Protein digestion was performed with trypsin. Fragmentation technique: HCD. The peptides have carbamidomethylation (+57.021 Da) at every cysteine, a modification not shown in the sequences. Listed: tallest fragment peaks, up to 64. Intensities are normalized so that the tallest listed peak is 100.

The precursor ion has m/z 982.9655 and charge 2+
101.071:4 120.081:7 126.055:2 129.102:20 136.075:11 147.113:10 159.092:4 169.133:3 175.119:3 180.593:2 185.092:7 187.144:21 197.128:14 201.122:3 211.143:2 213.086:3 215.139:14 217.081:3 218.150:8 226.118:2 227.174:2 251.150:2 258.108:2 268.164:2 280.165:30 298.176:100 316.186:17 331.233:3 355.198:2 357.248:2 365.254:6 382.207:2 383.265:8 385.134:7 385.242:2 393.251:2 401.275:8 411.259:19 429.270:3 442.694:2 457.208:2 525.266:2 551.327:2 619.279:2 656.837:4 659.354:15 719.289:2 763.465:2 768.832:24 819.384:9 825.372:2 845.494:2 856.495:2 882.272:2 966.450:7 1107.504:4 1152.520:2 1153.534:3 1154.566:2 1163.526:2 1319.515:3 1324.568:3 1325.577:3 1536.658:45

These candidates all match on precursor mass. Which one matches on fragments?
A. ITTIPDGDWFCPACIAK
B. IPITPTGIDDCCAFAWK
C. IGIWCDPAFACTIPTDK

Best fit: A
Series b and y, matched ions: 13 for A, 2 for B and 1 for C.

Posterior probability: 0.99
What each peak is:
- 120.081: imm. F
- 129.102: y1-H2O
- 147.113: y1
- 159.092: imm. W
- 185.092: internal PD-CO
- 187.144: a2
- 197.128: b2-H2O
- 201.122: y2-NH3
- 211.143: internal IP
- 213.086: internal PD
- 215.139: b2
- 218.150: y2
- 298.176: b3-H2O
- 316.186: b3
- 331.233: y3
- 385.134: internal PDGD
- 401.275: a4
- 411.259: b4-H2O
- 429.270: b4
- 659.354: y6
- 768.832: y13++
- 819.384: y7
- 825.372: y14++
- 966.450: y8
- 1324.568: y11
- 1325.577: y11 isotope
- 1536.658: y13